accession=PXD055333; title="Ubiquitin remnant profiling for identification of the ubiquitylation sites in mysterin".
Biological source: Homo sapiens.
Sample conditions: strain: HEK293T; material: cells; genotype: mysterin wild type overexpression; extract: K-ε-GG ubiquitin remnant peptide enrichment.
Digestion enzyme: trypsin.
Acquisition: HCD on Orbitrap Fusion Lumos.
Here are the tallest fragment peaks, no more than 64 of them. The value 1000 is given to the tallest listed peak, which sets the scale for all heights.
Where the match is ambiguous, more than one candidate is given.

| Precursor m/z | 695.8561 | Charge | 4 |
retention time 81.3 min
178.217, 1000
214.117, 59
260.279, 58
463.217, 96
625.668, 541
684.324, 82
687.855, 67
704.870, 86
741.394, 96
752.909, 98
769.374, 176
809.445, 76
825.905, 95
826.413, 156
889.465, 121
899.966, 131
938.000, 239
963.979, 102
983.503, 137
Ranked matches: {"K[GG]LQQELEFLEVQEEYIKDEQK": "90%"}
Calculated monoisotopic mass: 2779.3916 Da
Mass error: +1.3 ppm
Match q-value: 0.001
Source protein: 26S proteasome regulatory subunit 6B (PSMC4, P43686)
Position in protein: 46-66
Protein's organism: Homo sapiens
Measured neutral mass: 2779.395 Da
Stretches of unproven order: K1-E5, E10-K21
Assignments: b5 at 741.394 | y12++ at 769.374 | y13++ at 825.905 | y13++ 13C at 826.413 | y15++ at 963.979 | b7 at 983.503